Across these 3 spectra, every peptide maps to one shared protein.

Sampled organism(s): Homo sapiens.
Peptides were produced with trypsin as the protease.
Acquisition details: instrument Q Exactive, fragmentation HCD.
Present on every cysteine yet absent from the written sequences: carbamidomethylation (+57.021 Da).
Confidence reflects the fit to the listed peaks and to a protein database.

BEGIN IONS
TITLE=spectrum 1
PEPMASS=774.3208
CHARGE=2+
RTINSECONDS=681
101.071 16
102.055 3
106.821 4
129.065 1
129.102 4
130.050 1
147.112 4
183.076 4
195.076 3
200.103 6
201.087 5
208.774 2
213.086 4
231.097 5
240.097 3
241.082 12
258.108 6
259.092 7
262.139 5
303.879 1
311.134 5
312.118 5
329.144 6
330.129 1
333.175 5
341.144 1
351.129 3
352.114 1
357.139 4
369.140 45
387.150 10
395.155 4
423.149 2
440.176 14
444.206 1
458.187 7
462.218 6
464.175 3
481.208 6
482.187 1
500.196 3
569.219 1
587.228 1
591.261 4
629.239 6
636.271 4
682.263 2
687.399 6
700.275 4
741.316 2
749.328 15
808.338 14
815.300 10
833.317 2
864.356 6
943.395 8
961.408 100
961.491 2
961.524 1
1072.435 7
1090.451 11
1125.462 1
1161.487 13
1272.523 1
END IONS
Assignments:
mz,ion
147.11,y1+ +K
262.14,y2+ +D
333.18,y3+ +A
462.22,y4+ +E
591.26,y5+ +E
749.33,y7+ +GT
864.36,y8+ +D
961.41,y9+ +P
481.21,y9++
1090.45,y10+ +E
1161.49,y11+ +A
259.09,b2+ +EE
387.15,b3+ +Q
458.19,b4+ +A
587.23,b5+ +E
129.10,y1-H2O+
444.21,y4-H2O+
943.40,y9-H2O+
1072.44,y10-H2O+
1272.52,y12-NH3+
636.27,y12-H2O++
241.08,b2-H2O+
369.14,b3-H2O+
440.18,b4-H2O+
569.22,b5-H2O+
102.06,a1+
231.10,a2+
183.08,int(AE-H2O)
200.10,int(QA)
201.09,int(AE)
213.09,int(PD)
240.10,int(EQ-H2O)
258.11,int(EQ)
311.13,int(EQA-H2O)
312.12,int(EEA-H2O)
329.14,int(EQA)
330.13,int(EEA)
500.20,int(PDGTE)
629.24,int(PDGTEE)
101.07,immonium Q
Proposed peptide: EEQAEPDGTEEADK (confident)

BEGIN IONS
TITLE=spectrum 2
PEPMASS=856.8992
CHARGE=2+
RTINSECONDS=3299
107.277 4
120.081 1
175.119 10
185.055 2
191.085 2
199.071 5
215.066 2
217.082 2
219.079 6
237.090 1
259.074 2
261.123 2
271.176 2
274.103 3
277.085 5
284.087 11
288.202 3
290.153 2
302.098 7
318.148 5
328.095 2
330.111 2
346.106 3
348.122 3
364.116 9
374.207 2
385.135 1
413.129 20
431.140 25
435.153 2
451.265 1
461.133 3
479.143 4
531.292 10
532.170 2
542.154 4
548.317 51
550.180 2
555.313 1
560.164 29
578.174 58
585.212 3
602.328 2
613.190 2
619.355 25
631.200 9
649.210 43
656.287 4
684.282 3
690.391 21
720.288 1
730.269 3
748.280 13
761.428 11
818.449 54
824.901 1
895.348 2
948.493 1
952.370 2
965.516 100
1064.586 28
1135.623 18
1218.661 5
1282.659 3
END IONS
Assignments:
mz,ion
175.12,y1+ +R
288.20,y2+ +L
451.27,y3+ +Y
548.32,y4+ +P
619.36,y5+ +A
690.39,y6+ +A
761.43,y7+ +A
818.45,y8+ +G
965.52,y9+ +F
1064.59,y10+ +V
1135.62,y11+ +A
1282.66,y12+ +M[Oxidation]
215.07,b2+ +[Acetyl]-GD
302.10,b3+ +S
431.14,b4+ +E
578.17,b5+ +M[Oxidation]
649.21,b6+ +A
748.28,b7+ +V
895.35,b8+ +F
952.37,b9+ +G
271.18,y2-NH3+
531.29,y4-NH3+
602.33,y5-NH3+
948.49,y9-NH3+
1218.66,y12-CH4SO+
284.09,b3-H2O+
413.13,b4-H2O+
560.16,b5-H2O+
585.21,b6-CH4SO+
631.20,b6-H2O+
684.28,b7-CH4SO+
730.27,b7-H2O+
274.10,a3+
550.18,a5+
720.29,a7+
824.90,prec-CH4SO++
191.09,int(M[Oxidation]A-CO)
199.07,int(SE-H2O)
217.08,int(SE)
219.08,int(M[Oxidation]A)
259.07,int(EM[Oxidation]-H2O)
261.12,int(PY)
277.09,int(EM[Oxidation])
318.15,int(M[Oxidation]AV)
330.11,int(EM[Oxidation]A-H2O)
346.11,int(SEM[Oxidation]-H2O)
348.12,int(EM[Oxidation]A)
364.12,int(SEM[Oxidation])
374.21,int(PYL)
435.15,int(SEM[Oxidation]A)
479.14,int(DSEM[Oxidation])
120.08,immonium F
Proposed peptide: [Acetyl]-GDSEM[Oxidation]AVFGAAAPYLR (confident)

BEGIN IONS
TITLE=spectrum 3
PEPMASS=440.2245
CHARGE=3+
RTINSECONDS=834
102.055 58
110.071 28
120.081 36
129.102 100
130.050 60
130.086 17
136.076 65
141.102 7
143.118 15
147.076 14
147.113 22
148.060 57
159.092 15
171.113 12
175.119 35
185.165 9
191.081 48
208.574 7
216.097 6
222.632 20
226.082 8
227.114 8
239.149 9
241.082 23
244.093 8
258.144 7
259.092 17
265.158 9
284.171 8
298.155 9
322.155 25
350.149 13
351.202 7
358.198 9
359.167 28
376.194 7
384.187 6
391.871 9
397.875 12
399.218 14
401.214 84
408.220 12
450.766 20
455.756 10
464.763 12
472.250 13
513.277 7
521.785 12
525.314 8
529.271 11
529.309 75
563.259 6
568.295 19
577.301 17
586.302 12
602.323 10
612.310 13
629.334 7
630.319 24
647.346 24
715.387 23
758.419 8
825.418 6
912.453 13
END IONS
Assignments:
mz,ion
148.06,y1+ +E
359.17,b3+ +SRD
472.25,b4+ +I
529.27,b5+ +G
630.32,b6+ +T
758.42,b7+ +K
408.22,b8++ +G
464.76,b9++ +L
521.79,b10++ +N
586.30,b11++ +E
130.05,y1-H2O+
259.09,y2-H2O+
227.11,b2-NH3+
612.31,b6-H2O+
399.22,b8-H2O++
455.76,b9-H2O++
513.28,b10-NH3++
577.30,b11-H2O++
602.32,a6+
102.06,immonium E
Proposed peptide: SRDIGTKGLNEE (confident)

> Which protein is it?
Myosin-7 (MYH7, P12883).